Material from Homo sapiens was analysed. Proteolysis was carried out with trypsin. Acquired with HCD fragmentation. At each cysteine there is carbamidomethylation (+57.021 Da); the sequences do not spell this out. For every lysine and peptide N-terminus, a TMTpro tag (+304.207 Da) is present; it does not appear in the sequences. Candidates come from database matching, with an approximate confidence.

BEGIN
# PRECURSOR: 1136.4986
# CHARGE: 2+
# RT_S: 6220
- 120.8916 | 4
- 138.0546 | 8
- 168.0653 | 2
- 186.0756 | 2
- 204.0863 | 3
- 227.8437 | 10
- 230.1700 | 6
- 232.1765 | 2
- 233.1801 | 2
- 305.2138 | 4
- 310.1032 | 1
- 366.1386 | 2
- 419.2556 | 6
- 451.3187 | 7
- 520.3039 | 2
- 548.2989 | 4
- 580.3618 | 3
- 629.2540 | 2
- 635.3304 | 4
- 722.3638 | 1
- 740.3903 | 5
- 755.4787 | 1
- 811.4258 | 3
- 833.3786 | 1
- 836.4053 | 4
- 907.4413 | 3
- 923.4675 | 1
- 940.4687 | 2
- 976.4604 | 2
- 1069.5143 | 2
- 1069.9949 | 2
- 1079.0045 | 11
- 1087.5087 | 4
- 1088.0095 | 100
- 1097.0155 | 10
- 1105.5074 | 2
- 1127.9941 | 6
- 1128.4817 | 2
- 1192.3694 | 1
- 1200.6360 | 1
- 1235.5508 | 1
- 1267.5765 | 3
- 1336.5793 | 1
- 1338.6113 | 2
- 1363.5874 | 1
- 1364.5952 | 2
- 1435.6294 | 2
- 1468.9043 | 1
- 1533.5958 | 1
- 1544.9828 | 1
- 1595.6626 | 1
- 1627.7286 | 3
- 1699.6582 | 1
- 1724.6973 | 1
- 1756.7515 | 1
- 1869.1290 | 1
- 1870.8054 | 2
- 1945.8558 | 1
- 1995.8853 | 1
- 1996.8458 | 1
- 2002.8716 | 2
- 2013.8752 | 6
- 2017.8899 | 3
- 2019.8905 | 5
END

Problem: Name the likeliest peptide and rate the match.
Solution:
  NESSNAS(ph)EEEACEK, secure

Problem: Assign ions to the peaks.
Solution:
- 305.2138: whole tag
- 419.2556: b1
- 451.3187: y1
- 520.3039: a2
- 548.2989: b2
- 580.3618: y2
- 635.3304: b3
- 722.3638: b4
- 740.3903: y3
- 811.4258: y4
- 836.4053: b5
- 907.4413: b6
- 940.4687: y5
- 976.4604: b7-H3PO4
- 1069.5143: y6
- 1087.5087: prec-H3PO4++
- 1105.5074: b8-H3PO4
- 1127.9941: prec-NH3++
- 1267.5765: y8-H3PO4
- 1338.6113: y9-H3PO4
- 1363.5874: b10-H3PO4
- 1364.5952: b10-H3PO4 isotope
- 1533.5958: y10-NH3
- 1724.6973: y12

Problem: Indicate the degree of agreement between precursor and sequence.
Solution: Calc. m/z 1136.5002, error -1.4 ppm.

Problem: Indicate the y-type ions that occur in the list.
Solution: y1, y2, y3, y4, y5, y6 and y12.

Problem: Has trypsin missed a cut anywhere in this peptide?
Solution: Zero.